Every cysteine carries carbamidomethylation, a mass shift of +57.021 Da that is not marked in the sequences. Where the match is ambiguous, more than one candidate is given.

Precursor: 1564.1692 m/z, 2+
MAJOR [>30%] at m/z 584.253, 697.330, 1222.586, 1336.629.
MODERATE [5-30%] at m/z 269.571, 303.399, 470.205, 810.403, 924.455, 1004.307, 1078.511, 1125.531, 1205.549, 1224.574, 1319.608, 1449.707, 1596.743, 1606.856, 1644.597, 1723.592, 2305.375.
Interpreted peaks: no assignments
Proposed peptide: unidentified

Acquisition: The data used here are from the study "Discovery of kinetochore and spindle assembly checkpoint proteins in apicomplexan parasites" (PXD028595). The sample analysed here came from Plasmodium berghei anka. Recorded for this sample: strain: ANKA; extract: immunoprecipitation (on-bead digest). Acquired on Q Exactive HF.